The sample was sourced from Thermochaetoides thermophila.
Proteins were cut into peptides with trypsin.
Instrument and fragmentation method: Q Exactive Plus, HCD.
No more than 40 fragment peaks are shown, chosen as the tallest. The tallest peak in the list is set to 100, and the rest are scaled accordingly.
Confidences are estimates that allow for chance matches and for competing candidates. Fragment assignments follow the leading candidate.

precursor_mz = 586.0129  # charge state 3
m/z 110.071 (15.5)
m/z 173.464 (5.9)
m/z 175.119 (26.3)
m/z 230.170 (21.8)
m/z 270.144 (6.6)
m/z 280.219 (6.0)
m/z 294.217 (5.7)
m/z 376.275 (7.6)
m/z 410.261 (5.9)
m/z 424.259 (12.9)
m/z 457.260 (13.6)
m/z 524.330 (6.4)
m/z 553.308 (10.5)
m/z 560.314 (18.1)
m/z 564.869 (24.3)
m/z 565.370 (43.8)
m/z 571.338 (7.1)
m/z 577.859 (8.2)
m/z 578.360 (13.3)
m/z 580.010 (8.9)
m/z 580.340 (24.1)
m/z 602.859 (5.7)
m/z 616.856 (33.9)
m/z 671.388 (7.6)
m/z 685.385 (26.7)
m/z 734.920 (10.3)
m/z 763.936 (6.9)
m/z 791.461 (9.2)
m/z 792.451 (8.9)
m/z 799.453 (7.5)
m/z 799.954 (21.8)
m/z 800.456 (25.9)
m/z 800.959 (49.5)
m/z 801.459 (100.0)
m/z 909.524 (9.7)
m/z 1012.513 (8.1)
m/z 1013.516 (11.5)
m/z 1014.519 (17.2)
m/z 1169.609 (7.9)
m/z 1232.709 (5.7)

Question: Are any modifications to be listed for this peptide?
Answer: Yes, this peptide carries a TMT 6/10/11-plex tag on the N-terminus and a TMT 6/10/11-plex tag on K1.

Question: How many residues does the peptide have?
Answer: 11 residues in total.

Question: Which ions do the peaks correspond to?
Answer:
175.119	y1 +R
524.330	y4 +HVL
909.524	y8
1169.609	y10 +ME
294.217	b1^2 +(+229.16)-K(+229.16)
424.259	b3^2 +ME
560.314	b6^2 +GNT
1232.709	b7 +L
616.856	b7^2
685.385	b8^2 +H
734.920	b9^2 +V
791.461	b10^2 +L
580.010	p-H2O^3
580.340	p-NH3^3
110.071	imm(H)
230.170	tag ion

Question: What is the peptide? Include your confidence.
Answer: (+229.16)-K(+229.16)MEGNTLHVLR
P(correct): 0.99
Alternative assignments: none found

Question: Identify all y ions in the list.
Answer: y1, y4, y8 and y10.